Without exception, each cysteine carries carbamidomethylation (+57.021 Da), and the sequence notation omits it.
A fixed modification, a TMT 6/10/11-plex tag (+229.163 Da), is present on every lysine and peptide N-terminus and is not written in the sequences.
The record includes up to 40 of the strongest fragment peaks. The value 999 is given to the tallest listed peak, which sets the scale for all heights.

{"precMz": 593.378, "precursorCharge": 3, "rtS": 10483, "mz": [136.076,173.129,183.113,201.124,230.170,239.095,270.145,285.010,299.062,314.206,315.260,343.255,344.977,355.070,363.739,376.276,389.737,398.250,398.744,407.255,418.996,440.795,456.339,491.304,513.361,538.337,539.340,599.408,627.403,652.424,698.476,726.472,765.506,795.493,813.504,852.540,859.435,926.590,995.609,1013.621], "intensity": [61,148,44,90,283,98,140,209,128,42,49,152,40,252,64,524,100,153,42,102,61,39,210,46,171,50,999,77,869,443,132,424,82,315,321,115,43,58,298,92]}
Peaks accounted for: 376.276 [y1+ +K]; 539.340 [y2+ +Y]; 652.424 [y3+ +L]; 765.506 [y4+ +L]; 852.540 [y5+ +S]; 343.255 [b1+ +L]; 456.339 [b2+ +L]; 513.361 [b3+ +G]; 627.403 [b4+ +N]; 726.472 [b5+ +V]; 813.504 [b6+ +S]; 926.590 [b7+ +L]; 1013.621 [b8+ +S]; 795.493 [b6-H2O+]; 995.609 [b8-H2O+]; 315.260 [a1+]; 599.408 [a4+]; 698.476 [a5+]; 173.129 [int. SL-CO]; 183.113 [int. SL-H2O]; 201.124 [int. SL]; 314.206 [int. LSL]; 136.076 [imm(Y)]; 230.170 [cleaved tag]
Top hit: LLGNVSLSLLYK (prob. 99%)
Modifications: only the fixed ones; Formula: C78[13C]8H146N16[15N]2O21; Share of listed intensity explained: 79%; Cleavages seen: 11 of 11; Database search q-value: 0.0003; Protein: Interferon-induced protein 44-like (IFI44L, Q53G44); Location: 18-29; Neutral mass: 1777.112 Da; Residues the ladder does not order: none

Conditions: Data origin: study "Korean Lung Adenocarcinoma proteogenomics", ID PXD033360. The analysed material came from Homo sapiens. Sample details: material: lung tissue; clinical group: never-smoker lung adenocarcinoma without EGFR or ALK alteration; extract: tryptic peptides, high-pH reversed-phase fraction, global proteome; fraction: 11. Proteolytic enzyme: trypsin. The peptide ions were fragmented by HCD; the mass spectrometer was Q Exactive.